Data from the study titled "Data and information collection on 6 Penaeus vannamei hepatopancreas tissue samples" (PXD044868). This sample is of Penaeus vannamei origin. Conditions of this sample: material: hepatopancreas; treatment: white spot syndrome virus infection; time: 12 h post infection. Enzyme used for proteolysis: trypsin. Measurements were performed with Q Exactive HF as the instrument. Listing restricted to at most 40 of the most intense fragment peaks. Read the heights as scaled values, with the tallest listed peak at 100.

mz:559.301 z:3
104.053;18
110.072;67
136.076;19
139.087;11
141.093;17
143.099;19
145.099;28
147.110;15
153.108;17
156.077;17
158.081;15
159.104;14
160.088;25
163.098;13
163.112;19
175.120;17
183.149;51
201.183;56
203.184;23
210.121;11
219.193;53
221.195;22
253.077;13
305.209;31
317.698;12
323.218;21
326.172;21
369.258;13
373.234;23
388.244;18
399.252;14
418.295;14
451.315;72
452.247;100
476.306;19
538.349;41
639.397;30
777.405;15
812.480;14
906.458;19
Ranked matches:
  [iTRAQ8plex]-M[Oxidation]PIDEMTSK[iTRAQ8plex], probability 99%
Modified residues: an iTRAQ 8-plex tag on the N-terminus, oxidation on M1 and an iTRAQ 8-plex tag on K9
Elemental formula: C57[13C]14H122N16[15N]2O23S2
Intensity explained: 33%
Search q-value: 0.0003
Stretches of unproven order: P2-D4
Ion assignments: 104.053: Imm-M, 305.209: tag ion, 326.172: int PID, 451.315: y1, 452.247: b1, 538.349: y2, 639.397: y3, 777.405: b4, 906.458: b5